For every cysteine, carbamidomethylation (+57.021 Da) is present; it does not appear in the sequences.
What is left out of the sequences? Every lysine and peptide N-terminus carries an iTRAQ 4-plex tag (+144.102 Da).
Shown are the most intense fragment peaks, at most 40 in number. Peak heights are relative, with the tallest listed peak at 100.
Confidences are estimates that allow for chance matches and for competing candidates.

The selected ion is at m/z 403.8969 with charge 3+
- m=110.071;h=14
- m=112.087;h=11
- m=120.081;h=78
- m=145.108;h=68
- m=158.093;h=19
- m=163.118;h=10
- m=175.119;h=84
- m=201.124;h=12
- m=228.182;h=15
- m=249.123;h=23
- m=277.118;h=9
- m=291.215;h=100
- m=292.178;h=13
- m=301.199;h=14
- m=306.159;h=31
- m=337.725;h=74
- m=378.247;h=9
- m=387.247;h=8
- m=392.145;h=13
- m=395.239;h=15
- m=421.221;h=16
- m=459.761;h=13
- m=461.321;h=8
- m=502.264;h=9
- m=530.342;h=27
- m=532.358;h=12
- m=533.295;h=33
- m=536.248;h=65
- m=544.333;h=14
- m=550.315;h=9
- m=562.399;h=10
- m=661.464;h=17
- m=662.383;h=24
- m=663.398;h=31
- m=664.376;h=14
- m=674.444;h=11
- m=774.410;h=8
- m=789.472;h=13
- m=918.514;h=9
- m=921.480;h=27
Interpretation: FEDLNKR
Chance of being right: 98%
Molecular formula: C48[13C]6H88N14[15N]2O15
Precursor mass error: -5.6 ppm
Matched intensity: 52%
Backbone bonds with an ion: 4 of 6
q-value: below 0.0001
Precursor neutral mass: 1208.669 Da
Explained peaks: 175.119 [y1], 120.081 [imm F], 337.725 [y4++], 145.108 [tag ion], 536.248 [b3], 158.093 [y1-NH3], 421.221 [b2], 395.239 [y5++], 544.333 [y3-NH3], 459.761 [y6++], 292.178 [b1], 789.472 [y5], 674.444 [y4], 112.087 [imm R-NH3], 918.514 [y6], 387.247 [internal-NK]

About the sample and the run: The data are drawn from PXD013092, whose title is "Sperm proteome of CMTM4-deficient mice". Sample source (organism): Mus musculus. Digestion protease: trypsin. Source instrument: Q Exactive.